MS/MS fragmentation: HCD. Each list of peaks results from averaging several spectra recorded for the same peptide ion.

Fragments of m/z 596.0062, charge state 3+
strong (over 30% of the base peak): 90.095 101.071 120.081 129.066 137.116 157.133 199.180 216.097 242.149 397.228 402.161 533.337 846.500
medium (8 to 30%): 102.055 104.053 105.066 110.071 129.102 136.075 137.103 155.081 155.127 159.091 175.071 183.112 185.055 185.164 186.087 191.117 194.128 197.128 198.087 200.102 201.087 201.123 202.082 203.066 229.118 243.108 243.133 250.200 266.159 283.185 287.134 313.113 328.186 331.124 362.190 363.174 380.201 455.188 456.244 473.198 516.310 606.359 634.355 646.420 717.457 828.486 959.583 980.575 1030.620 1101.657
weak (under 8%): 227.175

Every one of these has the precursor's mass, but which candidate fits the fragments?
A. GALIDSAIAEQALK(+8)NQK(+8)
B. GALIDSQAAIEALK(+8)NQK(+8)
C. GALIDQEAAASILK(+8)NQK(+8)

Answer: B, GALIDSQAAIEALK(+8)NQK(+8). The b and y ions that match come to 8 for A, 12 for B and 7 for C.

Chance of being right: 99%
Assignments: a2 = 101.071, y1-H2O = 137.116, b3 = 242.149, y3 = 397.228, y4 = 533.337, y7 = 846.500, int DSQA = 402.161, b2 = 129.066, y6 = 717.457, int DSQ-H2O = 313.113, int DSQ = 331.124, y8 = 959.583, int SQA = 287.134, y9 = 1030.620, y5 = 646.420, y3-NH3 = 380.201, y2-NH3 = 266.159, y10 = 1101.657, y4-NH3 = 516.310, y1 = 155.127, y7-H2O = 828.486, y11-H2O^2 = 606.359, y2 = 283.185, immonium E = 102.055